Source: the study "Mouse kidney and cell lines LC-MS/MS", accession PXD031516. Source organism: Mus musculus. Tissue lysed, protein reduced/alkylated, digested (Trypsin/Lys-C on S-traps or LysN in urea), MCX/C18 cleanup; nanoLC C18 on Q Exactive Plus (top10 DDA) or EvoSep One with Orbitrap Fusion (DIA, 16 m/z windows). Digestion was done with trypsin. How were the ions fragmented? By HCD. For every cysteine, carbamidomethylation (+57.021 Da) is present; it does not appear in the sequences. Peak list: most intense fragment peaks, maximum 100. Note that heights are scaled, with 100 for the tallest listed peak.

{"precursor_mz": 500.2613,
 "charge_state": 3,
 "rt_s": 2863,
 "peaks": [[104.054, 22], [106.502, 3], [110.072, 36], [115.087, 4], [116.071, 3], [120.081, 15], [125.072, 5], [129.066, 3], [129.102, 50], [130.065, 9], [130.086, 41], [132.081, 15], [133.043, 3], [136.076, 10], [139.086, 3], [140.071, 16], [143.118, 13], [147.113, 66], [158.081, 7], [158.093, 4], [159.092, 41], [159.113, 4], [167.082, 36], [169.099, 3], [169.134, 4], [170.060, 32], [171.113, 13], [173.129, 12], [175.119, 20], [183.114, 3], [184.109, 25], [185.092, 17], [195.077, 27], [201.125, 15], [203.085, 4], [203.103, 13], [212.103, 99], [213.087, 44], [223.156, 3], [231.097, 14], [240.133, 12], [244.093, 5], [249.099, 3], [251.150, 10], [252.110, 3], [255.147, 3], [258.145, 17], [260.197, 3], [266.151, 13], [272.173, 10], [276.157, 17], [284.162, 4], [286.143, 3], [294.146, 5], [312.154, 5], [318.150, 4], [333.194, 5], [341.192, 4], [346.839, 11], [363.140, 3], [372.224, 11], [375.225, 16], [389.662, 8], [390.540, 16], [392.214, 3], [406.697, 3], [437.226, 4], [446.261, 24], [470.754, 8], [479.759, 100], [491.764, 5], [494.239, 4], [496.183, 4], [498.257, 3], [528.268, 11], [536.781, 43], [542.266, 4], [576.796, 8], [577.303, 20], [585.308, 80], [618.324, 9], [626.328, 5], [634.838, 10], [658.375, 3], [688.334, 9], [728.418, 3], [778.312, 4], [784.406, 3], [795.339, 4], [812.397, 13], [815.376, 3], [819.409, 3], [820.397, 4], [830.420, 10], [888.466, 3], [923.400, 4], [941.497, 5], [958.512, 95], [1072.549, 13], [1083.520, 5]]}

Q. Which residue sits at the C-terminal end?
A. Lysine [K].

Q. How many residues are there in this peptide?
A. It has 13 residues.

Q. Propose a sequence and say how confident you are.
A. ETVPNPSRPTSWK (confidence 0.99)

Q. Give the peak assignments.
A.
ion	m/z
y1-H2O	129.102
y1-NH3	130.086
y1	147.113
imm W	159.092
internal PS-H2O	167.082
internal TV-CO	173.129
internal TV-H2O	183.114
internal PN-CO	184.109
internal PS	185.092
internal TV	201.125
a2	203.103
internal PN	212.103
b2-H2O	213.087
b2	231.097
b3-H2O	312.154
y2	333.194
internal PSR	341.192
y10³⁺	390.540
y8-H2O²⁺	470.754
y8²⁺	479.759
y9-NH3²⁺	528.268
y9²⁺	536.781
y10-NH3²⁺	576.796
y10²⁺	585.308
y5	618.324
y11-NH3²⁺	626.328
y11²⁺	634.838
y8	958.512
y9	1072.549